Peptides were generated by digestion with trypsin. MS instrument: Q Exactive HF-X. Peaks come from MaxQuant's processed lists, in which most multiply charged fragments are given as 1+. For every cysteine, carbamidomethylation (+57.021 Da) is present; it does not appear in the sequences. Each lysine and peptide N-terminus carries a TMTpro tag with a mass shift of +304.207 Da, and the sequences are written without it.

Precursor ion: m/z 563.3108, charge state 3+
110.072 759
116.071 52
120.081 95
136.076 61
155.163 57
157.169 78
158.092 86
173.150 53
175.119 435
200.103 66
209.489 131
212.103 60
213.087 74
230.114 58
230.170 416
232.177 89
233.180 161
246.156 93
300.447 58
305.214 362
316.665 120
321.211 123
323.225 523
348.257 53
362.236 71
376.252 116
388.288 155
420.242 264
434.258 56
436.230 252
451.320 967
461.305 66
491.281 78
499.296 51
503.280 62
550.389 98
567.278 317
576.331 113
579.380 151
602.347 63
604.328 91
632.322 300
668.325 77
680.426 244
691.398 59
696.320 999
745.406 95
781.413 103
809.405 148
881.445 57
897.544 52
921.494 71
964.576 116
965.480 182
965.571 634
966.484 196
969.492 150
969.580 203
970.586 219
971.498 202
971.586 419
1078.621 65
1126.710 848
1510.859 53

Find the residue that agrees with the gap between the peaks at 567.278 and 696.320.
The gap comes to 129.042. The residue that fits is glutamate (E), residue mass 129.043.

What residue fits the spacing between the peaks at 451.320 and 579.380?
That is a gap of 128.060, so it matches glutamine (Q) (residue mass 128.059).

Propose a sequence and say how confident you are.
DM(+15.99)EIAQTQK - almost certain

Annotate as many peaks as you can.
305.214 (whole tag), 420.242 (b1), 451.320 (y1), 503.280 (b2-64), 567.278 (b2), 579.380 (y2), 632.322 (b3-64), 668.325 (a3), 680.426 (y3), 696.320 (b3), 745.406 (b4-64), 781.413 (a4), 809.405 (b4)

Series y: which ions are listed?
y1, y2 and y3.

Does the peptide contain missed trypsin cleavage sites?
Missed sites: 0.